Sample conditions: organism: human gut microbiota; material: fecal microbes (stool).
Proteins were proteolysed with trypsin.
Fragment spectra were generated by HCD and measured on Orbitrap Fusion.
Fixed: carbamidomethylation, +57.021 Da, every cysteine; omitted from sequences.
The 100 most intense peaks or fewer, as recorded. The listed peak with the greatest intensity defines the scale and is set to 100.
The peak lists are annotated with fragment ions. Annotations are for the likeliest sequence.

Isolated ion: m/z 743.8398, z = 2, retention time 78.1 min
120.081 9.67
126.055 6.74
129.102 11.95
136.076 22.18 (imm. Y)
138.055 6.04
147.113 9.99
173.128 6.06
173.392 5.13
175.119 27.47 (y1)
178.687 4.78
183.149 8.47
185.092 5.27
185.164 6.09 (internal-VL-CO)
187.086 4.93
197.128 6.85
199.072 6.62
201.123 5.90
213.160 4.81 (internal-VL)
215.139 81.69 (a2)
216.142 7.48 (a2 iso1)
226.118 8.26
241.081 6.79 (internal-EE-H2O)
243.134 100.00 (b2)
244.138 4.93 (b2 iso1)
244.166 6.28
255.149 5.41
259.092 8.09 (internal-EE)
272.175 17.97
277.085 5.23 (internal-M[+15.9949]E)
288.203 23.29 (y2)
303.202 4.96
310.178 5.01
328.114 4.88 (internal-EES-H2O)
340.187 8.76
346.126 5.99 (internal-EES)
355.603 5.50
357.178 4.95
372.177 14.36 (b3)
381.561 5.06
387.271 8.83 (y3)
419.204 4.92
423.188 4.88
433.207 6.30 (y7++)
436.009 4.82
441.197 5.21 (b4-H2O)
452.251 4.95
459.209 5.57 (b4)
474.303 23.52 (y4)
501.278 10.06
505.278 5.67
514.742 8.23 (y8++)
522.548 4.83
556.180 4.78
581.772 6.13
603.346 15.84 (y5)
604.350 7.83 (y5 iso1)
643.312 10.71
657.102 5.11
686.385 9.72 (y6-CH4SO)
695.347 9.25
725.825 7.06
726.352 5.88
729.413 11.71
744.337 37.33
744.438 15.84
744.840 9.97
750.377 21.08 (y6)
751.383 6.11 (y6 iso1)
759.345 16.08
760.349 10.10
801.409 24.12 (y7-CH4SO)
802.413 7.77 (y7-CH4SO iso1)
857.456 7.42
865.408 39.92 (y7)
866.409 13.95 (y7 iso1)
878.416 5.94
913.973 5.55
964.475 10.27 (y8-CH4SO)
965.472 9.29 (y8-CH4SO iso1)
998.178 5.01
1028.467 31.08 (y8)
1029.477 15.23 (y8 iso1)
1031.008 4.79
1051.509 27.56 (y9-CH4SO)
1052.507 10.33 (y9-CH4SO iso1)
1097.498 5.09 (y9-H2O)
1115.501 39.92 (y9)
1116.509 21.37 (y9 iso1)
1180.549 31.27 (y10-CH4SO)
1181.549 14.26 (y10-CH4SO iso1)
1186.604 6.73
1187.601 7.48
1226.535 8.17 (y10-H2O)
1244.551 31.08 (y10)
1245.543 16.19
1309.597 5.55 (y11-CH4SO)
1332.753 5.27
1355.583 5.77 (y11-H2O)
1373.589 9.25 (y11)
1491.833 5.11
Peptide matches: {"LEESYDM[+15.9949]ESVLR": 0.99}
Monoisotopic mass: 1485.6657 Da
Residues whose order the peaks leave open: none